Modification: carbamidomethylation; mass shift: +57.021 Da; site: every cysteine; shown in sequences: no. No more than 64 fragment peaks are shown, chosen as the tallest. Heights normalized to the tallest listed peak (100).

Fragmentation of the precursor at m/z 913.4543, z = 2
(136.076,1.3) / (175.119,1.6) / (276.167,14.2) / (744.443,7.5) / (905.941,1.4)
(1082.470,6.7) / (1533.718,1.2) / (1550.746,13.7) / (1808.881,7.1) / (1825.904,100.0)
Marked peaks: 175.119 = y1 | 276.167 = y2 | 744.443 = b6 | 1082.470 = y10 | 1533.718 = b14-NH3 | 1550.746 = b14 | 1825.904 = precursor
Sequence: RLFIVDAFCGANADTR
Confidence: low
Measured neutral mass: 1824.894 Da

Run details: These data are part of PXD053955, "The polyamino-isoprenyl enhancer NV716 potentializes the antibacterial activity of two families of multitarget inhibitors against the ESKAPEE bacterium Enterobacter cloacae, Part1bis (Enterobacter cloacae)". The sample material stems from Enterobacter cloacae. Sample conditions: strain: ATCC 23355; material: cell lysate; extract: streptavidin enrichment of click-labelled proteins. Proteins were subjected to digestion with trypsin. Spectrometer: Q Exactive Plus. Where isotope peaks gave a fragment's charge, it was converted to its singly charged m/z.